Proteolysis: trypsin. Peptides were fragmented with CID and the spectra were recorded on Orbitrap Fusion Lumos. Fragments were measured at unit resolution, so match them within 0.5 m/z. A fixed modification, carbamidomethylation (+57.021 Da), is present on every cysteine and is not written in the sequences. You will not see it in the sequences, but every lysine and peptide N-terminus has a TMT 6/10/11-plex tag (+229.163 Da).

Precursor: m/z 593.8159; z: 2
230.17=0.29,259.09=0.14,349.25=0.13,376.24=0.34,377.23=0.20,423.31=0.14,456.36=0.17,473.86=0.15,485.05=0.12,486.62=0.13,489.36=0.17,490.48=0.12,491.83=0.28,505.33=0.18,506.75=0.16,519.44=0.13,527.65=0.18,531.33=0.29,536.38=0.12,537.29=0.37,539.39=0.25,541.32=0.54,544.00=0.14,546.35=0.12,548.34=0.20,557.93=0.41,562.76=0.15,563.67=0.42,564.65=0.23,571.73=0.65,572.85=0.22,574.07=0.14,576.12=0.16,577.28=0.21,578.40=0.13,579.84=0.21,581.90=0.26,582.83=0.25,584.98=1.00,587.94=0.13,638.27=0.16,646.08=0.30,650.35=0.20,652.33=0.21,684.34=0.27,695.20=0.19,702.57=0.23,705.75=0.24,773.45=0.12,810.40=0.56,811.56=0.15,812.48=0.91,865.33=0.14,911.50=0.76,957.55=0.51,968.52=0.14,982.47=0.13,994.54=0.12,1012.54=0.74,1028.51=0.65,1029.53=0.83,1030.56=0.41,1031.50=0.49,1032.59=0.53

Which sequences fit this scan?
FCFQVTR, 0.99

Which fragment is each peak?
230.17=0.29 n/a,259.09=0.14 n/a,349.25=0.13 a1,376.24=0.34 n/a,377.23=0.20 b1,423.31=0.14 n/a,456.36=0.17 n/a,473.86=0.15 n/a,485.05=0.12 n/a,486.62=0.13 n/a,489.36=0.17 n/a,490.48=0.12 n/a,491.83=0.28 n/a,505.33=0.18 n/a,506.75=0.16 n/a,519.44=0.13 n/a,527.65=0.18 n/a,531.33=0.29 n/a,536.38=0.12 n/a,537.29=0.37 b2,539.39=0.25 n/a,541.32=0.54 n/a,544.00=0.14 n/a,546.35=0.12 n/a,548.34=0.20 n/a,557.93=0.41 n/a,562.76=0.15 n/a,563.67=0.42 n/a,564.65=0.23 n/a,571.73=0.65 n/a,572.85=0.22 n/a,574.07=0.14 n/a,576.12=0.16 n/a,577.28=0.21 n/a,578.40=0.13 n/a,579.84=0.21 n/a,581.90=0.26 n/a,582.83=0.25 n/a,584.98=1.00 precursor-H2O++,587.94=0.13 n/a,638.27=0.16 n/a,646.08=0.30 n/a,650.35=0.20 y5,652.33=0.21 n/a,684.34=0.27 b3,695.20=0.19 n/a,702.57=0.23 n/a,705.75=0.24 n/a,773.45=0.12 n/a,810.40=0.56 y6,811.56=0.15 y6 M+1,812.48=0.91 b4,865.33=0.14 n/a,911.50=0.76 b5,957.55=0.51 n/a,968.52=0.14 n/a,982.47=0.13 n/a,994.54=0.12 b6-H2O,1012.54=0.74 b6,1028.51=0.65 n/a,1029.53=0.83 n/a,1030.56=0.41 n/a,1031.50=0.49 n/a,1032.59=0.53 n/a

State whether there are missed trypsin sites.
No missed sites.

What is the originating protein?
Ankyrin repeat and SOCS box protein 6 (ASB6, Q9NWX5), residues 238 to 244.